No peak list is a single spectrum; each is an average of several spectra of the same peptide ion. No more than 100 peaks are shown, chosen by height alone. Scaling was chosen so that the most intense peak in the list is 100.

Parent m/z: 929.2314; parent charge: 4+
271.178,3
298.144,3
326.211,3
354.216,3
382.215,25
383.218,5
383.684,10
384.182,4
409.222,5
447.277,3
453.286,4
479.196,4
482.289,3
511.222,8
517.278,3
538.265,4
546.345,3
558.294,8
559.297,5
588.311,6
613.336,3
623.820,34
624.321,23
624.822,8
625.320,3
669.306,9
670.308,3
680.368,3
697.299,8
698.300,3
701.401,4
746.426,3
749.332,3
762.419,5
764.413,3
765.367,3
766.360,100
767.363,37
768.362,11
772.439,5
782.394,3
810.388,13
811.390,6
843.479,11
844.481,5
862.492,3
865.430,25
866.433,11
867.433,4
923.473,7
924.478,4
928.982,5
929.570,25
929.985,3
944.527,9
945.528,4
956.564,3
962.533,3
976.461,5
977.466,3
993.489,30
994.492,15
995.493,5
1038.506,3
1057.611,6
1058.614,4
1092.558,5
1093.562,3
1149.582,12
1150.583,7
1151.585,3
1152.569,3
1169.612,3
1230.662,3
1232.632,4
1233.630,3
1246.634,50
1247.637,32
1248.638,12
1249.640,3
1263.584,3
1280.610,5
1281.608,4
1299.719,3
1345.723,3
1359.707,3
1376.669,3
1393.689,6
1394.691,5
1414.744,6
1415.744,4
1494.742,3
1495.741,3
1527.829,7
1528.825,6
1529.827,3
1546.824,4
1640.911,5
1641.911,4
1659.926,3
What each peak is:
* 382.215 = PGVQ internal
* 383.218 = PGVQ internal 13C
* 383.684 = y6 2+
* 384.182 = y6 2+ 13C
* 409.222 = y3
* 447.277 = PHLV internal
* 479.196 = YEW internal
* 511.222 = b4
* 538.265 = y4
* 546.345 = PHLVV internal
* 623.820 = y11 2+
* 624.321 = y11 2+ 13C
* 624.822 = y11 2+ 13C2
* 625.320 = y11 2+ 13C3
* 669.306 = y5
* 670.308 = y5 13C
* 680.368 = y12 2+
* 697.299 = b5
* 698.300 = b5 13C
* 749.332 = y6-NH3
* 766.360 = y6
* 767.363 = y6 13C
* 768.362 = y6 13C2
* 782.394 = a6
* 810.388 = b6
* 811.390 = b6 13C
* 865.430 = y7
* 866.433 = y7 13C
* 867.433 = y7 13C2
* 923.473 = b7
* 924.478 = b7 13C
* 976.461 = y8-NH3
* 977.466 = y8-NH3 13C
* 993.489 = y8
* 994.492 = y8 13C
* 995.493 = y8 13C2
* 1038.506 = b8
* 1092.558 = y9
* 1093.562 = y9 13C
* 1149.582 = y10
* 1150.583 = y10 13C
* 1151.585 = y10 13C2
* 1152.569 = y10 13C3
* 1246.634 = y11
* 1247.637 = y11 13C
* 1248.638 = y11 13C2
* 1249.640 = y11 13C3
* 1263.584 = b10-NH3
* 1280.610 = b10
* 1281.608 = b10 13C
* 1359.707 = y12
* 1376.669 = b11-NH3
* 1393.689 = b11
* 1394.691 = b11 13C
* 1494.742 = b12
* 1495.741 = b12 13C
Best hit: AFYEWLLDNQLTPHLVVDVTLPGVQVPMEYAR - secure
Modified residues: none | Explained intensity: 75% | Backbone bonds with an ion: 18 of 31 | Species: Escherichia coli

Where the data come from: The sample is from Escherichia coli. Fragmented by HCD.